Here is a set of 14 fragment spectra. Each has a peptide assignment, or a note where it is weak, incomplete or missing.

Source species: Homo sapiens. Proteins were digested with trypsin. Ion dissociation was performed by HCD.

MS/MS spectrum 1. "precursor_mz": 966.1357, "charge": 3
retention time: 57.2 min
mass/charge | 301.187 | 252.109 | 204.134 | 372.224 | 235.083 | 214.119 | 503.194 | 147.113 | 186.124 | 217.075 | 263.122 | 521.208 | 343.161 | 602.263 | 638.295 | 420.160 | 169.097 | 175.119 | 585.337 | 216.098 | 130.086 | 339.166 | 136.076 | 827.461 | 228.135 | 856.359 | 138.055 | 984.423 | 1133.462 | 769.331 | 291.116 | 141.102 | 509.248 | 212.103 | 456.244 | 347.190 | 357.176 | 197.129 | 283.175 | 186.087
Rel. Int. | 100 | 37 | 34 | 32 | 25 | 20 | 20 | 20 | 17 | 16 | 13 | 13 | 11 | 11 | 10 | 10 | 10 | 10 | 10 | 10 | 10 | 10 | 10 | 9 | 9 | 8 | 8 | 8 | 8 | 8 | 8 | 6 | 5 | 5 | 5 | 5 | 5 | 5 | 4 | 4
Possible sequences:
#1 NHKEEMSQLTGQNSGDVNVEINVAPGK selected as M+1 85%
#2 none of these 15%
Assignments: 130.086 y1-NH3+ | 141.102 int AP-CO | 147.113 y1+ | 169.097 int AP | 186.087 int GQ | 186.124 y2-H2O+ | 204.134 y2+ | 214.119 int VN | 216.098 int SQ | 228.135 int IN | 235.083 b2-NH3+ | 252.109 b2+ | 283.175 y3-H2O+ | 301.187 y3+ | 339.166 int EIN-H2O | 343.161 int NVE | 357.176 int EIN | 372.224 y4+ | 456.244 int NVEI | 509.248 b4+ | 585.337 y6+ | 638.295 b5+ | 769.331 b6+ | 827.461 y8+ | 856.359 b7+ | 984.423 b8+

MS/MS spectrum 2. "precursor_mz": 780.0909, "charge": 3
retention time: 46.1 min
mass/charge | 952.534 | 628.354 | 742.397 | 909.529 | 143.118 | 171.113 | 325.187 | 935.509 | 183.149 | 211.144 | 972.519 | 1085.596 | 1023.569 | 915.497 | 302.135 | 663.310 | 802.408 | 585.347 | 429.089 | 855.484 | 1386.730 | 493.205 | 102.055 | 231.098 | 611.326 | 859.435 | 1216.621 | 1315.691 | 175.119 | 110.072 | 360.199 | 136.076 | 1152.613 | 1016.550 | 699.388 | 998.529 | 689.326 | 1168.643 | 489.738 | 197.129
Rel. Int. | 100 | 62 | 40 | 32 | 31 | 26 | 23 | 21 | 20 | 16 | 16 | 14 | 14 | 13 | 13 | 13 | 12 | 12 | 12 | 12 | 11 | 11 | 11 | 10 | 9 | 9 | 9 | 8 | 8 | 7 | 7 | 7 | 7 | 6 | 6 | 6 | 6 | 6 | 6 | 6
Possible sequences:
#1 VAPDEHPILLTEAPLNPKIN(+0.98)R 50%
#2 VAPDEHPILLTEAPLN(+0.98)PKINR 25%
#3 VAPDEHPILLTEAPLNPKINR selected as M+1 15%
Assignments for the first candidate: 102.055 Imm-E | 110.072 Imm-H | 143.118 a2+ | 171.113 b2+ | 175.119 y1+ | 302.135 int TEA | 325.187 int PLN | 689.326 int PDEHPI | 742.397 b14++ | 859.435 b8+ | 972.519 b9+ | 1016.550 b19-NH3++ | 1085.596 b10+ | 1168.643 b11-H2O+ | 1315.691 b12+ | 1386.730 b13+

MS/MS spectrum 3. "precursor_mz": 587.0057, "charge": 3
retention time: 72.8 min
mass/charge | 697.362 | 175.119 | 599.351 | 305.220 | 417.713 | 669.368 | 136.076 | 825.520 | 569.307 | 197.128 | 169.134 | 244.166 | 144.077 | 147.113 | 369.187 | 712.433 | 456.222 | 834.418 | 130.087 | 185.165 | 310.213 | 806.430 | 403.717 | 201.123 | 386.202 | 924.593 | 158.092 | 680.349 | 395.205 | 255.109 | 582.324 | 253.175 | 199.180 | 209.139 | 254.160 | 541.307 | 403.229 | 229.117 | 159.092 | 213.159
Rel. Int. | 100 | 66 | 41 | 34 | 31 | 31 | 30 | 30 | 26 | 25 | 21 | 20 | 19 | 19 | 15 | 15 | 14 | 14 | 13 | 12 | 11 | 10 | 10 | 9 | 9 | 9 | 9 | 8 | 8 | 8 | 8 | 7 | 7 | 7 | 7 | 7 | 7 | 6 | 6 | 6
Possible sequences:
#1 RPDSLQHVLLPVLDR selected as M+1 90%
Assignments: 158.092 y1-NH3+ | 169.134 int PV-CO | 175.119 y1+ | 185.165 int VL-CO | 197.128 int PV | 201.123 int SL | 213.159 int VL | 229.117 int LD | 254.160 b2+ | 310.213 int LPV | 369.187 b3+ | 386.202 y3-NH3+ | 403.229 y3+ | 417.713 b7++ | 456.222 b4+ | 541.307 a5+ | 569.307 b5+ | 582.324 y5-NH3+ | 599.351 y5+ | 669.368 a6+ | 697.362 b6+ | 712.433 y6+ | 806.430 a7+ | 825.520 y7+ | 834.418 b7+ | 924.593 y8+

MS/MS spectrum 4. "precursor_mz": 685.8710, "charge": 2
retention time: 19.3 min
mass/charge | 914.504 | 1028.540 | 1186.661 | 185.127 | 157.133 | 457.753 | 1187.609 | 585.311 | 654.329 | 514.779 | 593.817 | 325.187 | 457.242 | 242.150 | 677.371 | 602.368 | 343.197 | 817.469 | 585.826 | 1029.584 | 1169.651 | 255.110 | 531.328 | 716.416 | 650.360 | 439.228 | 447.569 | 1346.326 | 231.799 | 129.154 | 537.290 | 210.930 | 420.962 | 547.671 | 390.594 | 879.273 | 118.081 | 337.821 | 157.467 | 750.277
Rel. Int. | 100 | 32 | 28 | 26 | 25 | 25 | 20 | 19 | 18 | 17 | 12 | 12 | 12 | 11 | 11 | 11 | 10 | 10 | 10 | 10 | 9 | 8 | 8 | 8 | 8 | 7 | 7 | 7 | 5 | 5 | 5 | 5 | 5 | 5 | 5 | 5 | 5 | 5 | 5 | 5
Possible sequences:
#1 ALGTNPTNAEVRK 99%
Assignments: 157.133 a2+ | 185.127 b2+ | 242.150 b3+ | 325.187 b4-H2O+ | 343.197 b4+ | 439.228 b5-H2O+ | 457.242 b5+ | 457.753 y8++ | 514.779 y9++ | 531.328 y4+ | 593.817 y11++ | 602.368 y5+ | 650.360 y12++ | 677.371 parent-NH3++ | 716.416 y6+ | 817.469 y7+ | 914.504 y8+ | 1028.540 y9+

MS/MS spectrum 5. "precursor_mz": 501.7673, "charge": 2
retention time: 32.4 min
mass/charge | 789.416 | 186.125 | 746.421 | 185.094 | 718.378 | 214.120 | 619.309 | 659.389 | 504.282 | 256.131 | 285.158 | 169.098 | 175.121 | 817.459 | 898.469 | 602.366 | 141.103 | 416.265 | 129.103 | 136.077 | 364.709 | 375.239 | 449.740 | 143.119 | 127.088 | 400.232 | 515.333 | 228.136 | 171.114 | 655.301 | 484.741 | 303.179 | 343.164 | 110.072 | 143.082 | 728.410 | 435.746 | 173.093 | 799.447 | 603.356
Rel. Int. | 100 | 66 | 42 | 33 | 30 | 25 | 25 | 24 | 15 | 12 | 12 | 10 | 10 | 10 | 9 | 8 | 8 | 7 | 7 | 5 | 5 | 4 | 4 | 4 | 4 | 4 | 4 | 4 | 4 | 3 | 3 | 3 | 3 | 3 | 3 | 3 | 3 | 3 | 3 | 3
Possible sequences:
#1 (+43.01)-AAASGSVLQR 90%
Assignments: 175.121 y1+ | 303.179 y2+ | 364.709 y7-H2O++ | 400.232 y8-H2O++ | 416.265 y3+ | 435.746 y9-H2O++ | 515.333 y4+ | 602.366 y5+ | 659.389 y6+ | 728.410 y7-H2O+ | 746.421 y7+ | 799.447 y8-H2O+ | 817.459 y8+
Probably mixed in: NVAVDELSR/2 at m/z 501.76, with 214.120 b2+ | 285.158 b3+ | 375.239 y3+ | 504.282 y4+ | 619.309 y5+ | 718.378 y6+ | 789.416 y7+

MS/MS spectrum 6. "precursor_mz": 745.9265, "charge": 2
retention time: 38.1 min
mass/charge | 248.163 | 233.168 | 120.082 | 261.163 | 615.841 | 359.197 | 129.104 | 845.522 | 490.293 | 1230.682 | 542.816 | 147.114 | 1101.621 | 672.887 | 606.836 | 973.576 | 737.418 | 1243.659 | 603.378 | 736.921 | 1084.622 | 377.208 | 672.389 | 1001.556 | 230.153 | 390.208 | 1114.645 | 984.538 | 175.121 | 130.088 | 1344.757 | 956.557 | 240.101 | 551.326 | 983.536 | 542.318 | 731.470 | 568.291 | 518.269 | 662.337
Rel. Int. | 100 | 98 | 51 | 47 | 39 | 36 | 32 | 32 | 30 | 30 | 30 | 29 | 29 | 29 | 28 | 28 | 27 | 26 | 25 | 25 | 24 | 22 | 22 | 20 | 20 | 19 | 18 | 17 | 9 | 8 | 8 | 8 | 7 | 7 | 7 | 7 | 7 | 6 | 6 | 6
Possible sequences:
#1 FLEQKNKLLETK 99%
Assignments: 120.082 Imm-F | 129.104 y1-H2O+ | 130.088 y1-NH3+ | 147.114 y1+ | 230.153 y2-H2O+ | 233.168 a2+ | 248.163 y2+ | 261.163 b2+ | 359.197 y3-H2O+ | 377.208 y3+ | 390.208 b3+ | 490.293 y4+ | 518.269 b4+ | 542.816 y9-NH3++ | 603.378 y5+ | 672.887 b11++ | 731.470 y6+ | 736.921 parent-H2O++ | 737.418 parent-NH3++ | 845.522 y7+ | 1344.757 b11+

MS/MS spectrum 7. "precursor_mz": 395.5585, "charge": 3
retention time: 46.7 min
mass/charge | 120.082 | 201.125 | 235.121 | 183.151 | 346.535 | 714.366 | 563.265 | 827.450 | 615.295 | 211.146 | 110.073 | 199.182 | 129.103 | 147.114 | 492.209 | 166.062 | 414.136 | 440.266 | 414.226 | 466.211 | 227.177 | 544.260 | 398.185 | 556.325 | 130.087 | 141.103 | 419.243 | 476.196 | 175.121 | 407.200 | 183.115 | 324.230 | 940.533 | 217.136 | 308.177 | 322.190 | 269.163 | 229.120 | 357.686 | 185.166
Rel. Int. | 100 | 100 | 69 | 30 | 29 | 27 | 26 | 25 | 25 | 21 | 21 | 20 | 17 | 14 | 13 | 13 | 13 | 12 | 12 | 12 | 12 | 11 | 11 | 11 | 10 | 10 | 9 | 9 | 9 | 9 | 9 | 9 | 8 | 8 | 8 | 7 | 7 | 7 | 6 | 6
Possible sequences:
#1 FPLLVAHMEK 99%
Assignments: 110.073 Imm-H | 120.082 Imm-F | 129.103 y1-H2O+ | 130.087 y1-NH3+ | 147.114 y1+ | 217.136 a2+ | 324.230 int PLL | 346.535 y9+++ | 357.686 y6++ | 407.200 y3+ | 414.226 y7++ | 544.260 y4+ | 615.295 y5+ | 714.366 y6+ | 827.450 y7+ | 940.533 y8+

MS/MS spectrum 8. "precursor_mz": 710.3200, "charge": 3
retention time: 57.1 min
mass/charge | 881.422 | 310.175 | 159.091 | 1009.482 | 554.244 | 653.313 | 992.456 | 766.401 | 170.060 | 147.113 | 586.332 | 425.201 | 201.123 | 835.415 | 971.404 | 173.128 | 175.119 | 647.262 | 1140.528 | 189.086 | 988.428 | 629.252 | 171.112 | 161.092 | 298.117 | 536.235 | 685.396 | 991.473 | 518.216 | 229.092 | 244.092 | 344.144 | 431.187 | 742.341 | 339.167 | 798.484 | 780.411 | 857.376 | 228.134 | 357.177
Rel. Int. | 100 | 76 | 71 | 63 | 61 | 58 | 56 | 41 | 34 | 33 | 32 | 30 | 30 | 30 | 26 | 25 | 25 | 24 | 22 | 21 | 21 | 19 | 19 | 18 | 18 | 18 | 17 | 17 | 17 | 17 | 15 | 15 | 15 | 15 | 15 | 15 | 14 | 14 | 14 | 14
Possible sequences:
#1 TSQNSELNNMQDLVEDYK selected as M+1 85%
#2 none of these 15%
Assignments: 147.113 y1+ | 161.092 a2+ | 189.086 b2+ | 228.134 int LN | 229.092 int NN | 244.092 int QD | 310.175 y2+ | 339.167 int ELN-H2O | 344.144 int VED | 357.177 int ELN | 425.201 y3+ | 431.187 b4+ | 518.216 b5+ | 536.235 y4-H2O+ | 554.244 y4+ | 629.252 b6-H2O+ | 647.262 b6+ | 653.313 y5+ | 742.341 b7-H2O+ | 766.401 y6+ | 881.422 y7+ | 971.404 b9-NH3+ | 988.428 b9+ | 991.473 y8-H2O+ | 992.456 y8-NH3+ | 1009.482 y8+ | 1140.528 y9+

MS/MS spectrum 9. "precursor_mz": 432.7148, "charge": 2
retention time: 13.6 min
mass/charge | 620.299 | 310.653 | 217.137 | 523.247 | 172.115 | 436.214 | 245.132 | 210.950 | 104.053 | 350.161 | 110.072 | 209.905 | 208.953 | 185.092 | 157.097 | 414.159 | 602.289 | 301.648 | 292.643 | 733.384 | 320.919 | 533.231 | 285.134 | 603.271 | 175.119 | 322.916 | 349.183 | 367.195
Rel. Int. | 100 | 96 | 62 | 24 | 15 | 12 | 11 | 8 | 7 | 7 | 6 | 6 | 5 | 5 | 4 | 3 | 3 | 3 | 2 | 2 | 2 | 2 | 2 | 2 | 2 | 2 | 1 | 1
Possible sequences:
#1 MLPSSSSR 99%
Assignments: 104.053 Imm-M | 157.097 int PS-CO | 175.119 y1+ | 185.092 int PS | 217.137 a2+ | 245.132 b2+ | 301.648 y6-H2O++ | 310.653 y6++ | 349.183 y3+ | 367.195 y7++ | 436.214 y4+ | 523.247 y5+ | 602.289 y6-H2O+ | 620.299 y6+ | 733.384 y7+

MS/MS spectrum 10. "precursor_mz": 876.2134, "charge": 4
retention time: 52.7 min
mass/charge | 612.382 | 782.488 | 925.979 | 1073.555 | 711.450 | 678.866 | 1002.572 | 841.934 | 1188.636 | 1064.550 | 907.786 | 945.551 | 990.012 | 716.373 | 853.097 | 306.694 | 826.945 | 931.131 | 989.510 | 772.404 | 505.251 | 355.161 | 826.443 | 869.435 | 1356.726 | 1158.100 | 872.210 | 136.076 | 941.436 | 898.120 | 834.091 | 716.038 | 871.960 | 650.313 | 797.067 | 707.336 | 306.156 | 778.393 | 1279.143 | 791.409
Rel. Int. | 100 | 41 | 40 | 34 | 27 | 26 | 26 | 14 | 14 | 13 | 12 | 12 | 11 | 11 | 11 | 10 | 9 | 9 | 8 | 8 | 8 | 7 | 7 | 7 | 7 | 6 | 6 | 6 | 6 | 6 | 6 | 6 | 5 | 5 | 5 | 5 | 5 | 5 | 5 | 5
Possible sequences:
#1 APHAQPATVEHEVVRDLPPTPAGEGYAVPVIQR 90%
Assignments: 136.076 Imm-Y | 306.156 b3+ | 306.694 y5++ | 355.161 int PAGE | 505.251 b5+ | 612.382 y5+ | 678.866 y13++ | 711.450 y6+ | 716.038 b20+++ | 716.373 b20+++ iso1 | 782.488 y7+ | 826.443 y16++ | 826.945 y16++ iso1 | 834.091 b24+++ | 853.097 b25+++ | 869.435 b16++ | 871.960 parent-NH3++++ | 872.210 parent-NH3++++ iso1 | 925.979 b17++ | 931.131 b27+++ | 945.551 y8+ | 1002.572 y9+ | 1064.550 b20-H2O++ | 1073.555 b20++ | 1188.636 y11+ | 1279.143 b25++ | 1356.726 y13+

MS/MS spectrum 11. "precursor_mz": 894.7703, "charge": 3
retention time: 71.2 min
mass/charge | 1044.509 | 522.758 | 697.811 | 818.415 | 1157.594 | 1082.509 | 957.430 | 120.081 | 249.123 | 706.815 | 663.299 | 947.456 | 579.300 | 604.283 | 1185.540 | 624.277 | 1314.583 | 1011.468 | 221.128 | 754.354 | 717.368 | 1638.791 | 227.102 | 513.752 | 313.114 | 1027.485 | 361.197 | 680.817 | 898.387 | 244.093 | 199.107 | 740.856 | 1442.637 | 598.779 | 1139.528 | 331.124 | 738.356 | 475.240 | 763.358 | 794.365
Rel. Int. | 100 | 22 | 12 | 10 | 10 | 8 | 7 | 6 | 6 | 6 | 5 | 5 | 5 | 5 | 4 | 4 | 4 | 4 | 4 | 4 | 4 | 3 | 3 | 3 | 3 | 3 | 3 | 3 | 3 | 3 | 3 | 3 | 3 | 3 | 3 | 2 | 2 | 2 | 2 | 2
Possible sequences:
#1 FPHLQN(+0.98)C(+57.02)LAGGESLLPETLENWR 65%
#2 FPHLQ(+0.98)NC(+57.02)LAGGESLLPETLENWR 35%
Positional isomers that this scan does not fully resolve.
Assignments for the first candidate: 120.081 Imm-F | 199.107 int PE-CO | 227.102 int PE | 244.093 int QN(+0.98) | 331.124 int GGES | 361.197 y2+ | 475.240 y3+ | 513.752 y8-H2O++ | 522.758 y8++ | 579.300 y9++ | 598.779 b11++ | 604.283 y4+ | 663.299 b12++ | 697.811 b13-H2O++ | 706.815 b13++ | 717.368 y5+ | 738.356 b6+ | 754.354 b14-H2O++ | 763.358 b14++ | 818.415 y6+ | 898.387 b7+ | 947.456 y7+ | 1011.468 b8+ | 1027.485 y8-NH3+ | 1044.509 y8+ | 1082.509 b9+ | 1139.528 b10+ | 1157.594 y9+ | 1638.791 b15+

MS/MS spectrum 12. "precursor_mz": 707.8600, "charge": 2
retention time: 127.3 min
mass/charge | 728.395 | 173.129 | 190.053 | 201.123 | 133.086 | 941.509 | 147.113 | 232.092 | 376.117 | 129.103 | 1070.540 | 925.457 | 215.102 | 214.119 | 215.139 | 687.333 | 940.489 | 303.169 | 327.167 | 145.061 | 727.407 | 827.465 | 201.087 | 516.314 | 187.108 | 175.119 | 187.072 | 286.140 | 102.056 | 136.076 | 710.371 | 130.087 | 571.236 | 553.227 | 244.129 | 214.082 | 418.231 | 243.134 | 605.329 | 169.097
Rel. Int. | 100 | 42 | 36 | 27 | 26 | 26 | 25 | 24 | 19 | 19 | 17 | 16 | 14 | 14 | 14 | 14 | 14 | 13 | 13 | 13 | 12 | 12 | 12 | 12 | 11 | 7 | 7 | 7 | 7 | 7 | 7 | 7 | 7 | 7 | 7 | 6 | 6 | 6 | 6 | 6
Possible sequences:
#1 SGSLENVPNVGVN(+0.98)K 50%
#2 SGSLENVPN(+0.98)VGVNK 45%
Positional isomers that this scan does not fully resolve.
Assignments for the first candidate: 102.056 Imm-E | 129.103 y1-H2O+ | 130.087 y1-NH3+ | 145.061 b2+ | 147.113 y1+ | 173.129 int SL-CO | 187.108 int VN(+0.98)-CO | 201.123 int SL | 214.082 b3-H2O+ | 214.119 int NV | 215.102 int VN(+0.98) | 215.139 int LE-CO | 232.092 b3+ | 243.134 int LE | 244.129 y2-H2O+ | 327.167 b4-H2O+ | 418.231 y4+ | 571.236 b6-NH3+ | 687.333 b7+ | 728.395 y7+ | 827.465 y8+ | 941.509 y9+

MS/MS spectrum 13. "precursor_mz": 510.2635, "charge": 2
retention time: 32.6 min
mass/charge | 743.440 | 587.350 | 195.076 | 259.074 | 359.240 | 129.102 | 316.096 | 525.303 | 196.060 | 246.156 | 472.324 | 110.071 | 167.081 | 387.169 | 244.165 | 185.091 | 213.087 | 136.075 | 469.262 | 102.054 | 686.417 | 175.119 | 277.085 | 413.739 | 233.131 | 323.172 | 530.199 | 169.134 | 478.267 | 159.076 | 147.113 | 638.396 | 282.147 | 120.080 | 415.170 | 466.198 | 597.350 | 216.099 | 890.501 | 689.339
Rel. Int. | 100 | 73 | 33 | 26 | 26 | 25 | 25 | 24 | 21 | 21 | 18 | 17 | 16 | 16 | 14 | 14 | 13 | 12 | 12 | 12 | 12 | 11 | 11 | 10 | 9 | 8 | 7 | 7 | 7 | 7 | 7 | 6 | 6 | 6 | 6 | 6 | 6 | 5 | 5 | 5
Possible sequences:
#1 EM(+15.99)GVDIIAR 99%
Assignments: 102.054 a1+ | 175.119 y1+ | 213.087 b2-CH4SO+ | 246.156 y2+ | 259.074 b2-H2O+ | 277.085 b2+ | 316.096 b3-H2O+ | 359.240 y3+ | 472.324 y4+ | 587.350 y5+ | 686.417 y6+ | 743.440 y7+

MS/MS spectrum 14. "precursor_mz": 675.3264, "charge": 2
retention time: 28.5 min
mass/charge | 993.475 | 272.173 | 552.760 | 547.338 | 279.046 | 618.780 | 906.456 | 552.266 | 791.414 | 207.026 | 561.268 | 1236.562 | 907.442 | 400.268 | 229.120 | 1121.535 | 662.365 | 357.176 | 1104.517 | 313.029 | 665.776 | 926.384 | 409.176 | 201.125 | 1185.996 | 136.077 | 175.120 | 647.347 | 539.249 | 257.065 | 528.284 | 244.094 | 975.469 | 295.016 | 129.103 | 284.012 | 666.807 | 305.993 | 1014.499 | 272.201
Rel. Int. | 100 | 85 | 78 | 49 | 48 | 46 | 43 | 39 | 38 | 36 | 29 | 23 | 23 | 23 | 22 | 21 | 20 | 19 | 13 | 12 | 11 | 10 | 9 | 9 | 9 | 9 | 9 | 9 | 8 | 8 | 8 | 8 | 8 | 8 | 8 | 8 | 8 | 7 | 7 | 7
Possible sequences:
#1 LDQSDEDFKPR 99%
Assignments: 175.120 y1+ | 201.125 a2+ | 229.120 b2+ | 244.094 int DQ | 272.173 y2+ | 357.176 b3+ | 400.268 y3+ | 547.338 y4+ | 552.266 y9-H2O++ | 552.760 y9-NH3++ | 561.268 y9++ | 618.780 y10++ | 662.365 y5+ | 666.807 parent-NH3++ | 791.414 y6+ | 975.469 y8-H2O+ | 993.475 y8+ | 1104.517 y9-NH3+ | 1121.535 y9+ | 1236.562 y10+